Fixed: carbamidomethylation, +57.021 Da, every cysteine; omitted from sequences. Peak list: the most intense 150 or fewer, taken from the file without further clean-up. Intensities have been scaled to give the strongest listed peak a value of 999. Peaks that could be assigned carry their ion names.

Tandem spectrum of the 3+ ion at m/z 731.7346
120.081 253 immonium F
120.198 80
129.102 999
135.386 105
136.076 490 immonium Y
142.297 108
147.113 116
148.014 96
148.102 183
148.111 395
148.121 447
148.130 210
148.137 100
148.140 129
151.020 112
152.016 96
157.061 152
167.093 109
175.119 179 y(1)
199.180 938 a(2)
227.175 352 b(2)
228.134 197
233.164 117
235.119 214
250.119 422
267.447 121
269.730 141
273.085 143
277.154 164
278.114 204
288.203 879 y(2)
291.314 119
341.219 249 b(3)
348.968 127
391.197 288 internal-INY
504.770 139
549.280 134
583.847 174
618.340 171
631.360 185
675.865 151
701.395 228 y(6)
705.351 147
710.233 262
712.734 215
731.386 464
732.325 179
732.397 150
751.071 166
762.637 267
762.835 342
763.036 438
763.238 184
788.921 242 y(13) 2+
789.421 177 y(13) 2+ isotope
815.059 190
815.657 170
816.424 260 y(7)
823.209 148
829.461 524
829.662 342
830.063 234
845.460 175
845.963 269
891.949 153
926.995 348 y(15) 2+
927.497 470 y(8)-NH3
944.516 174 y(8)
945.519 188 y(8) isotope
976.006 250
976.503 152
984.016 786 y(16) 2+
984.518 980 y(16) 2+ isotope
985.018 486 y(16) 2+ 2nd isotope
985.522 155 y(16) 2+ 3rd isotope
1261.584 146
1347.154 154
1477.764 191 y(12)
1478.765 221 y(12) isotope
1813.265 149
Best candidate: LINYLVEEFKKDQGIDLR
Confidence in the match: near certain, 99%
Modifications: none
Matched intensity: 41%
Taxon: Escherichia coli
Measured neutral mass: 2192.182 Da
Order not shown by the fragments: Y4-L5, E7-K10, Q13-D16

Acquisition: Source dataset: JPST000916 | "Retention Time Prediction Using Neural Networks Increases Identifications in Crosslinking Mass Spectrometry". This sample is of Escherichia coli origin. The study develops a neural network (xiRT) to predict chromatographic retention times of crosslinked peptides and uses them to rescore crosslink identifications. Data come from a DSS-crosslinked E. coli lysate separated by SEC, SCX, hSAX and reversed-phase chromatography, and from a crosslinked Fanconi anaemia monoubiquitin ligase complex separated by SCX and reversed phase. Protease: trypsin. Acquired on Q Exactive.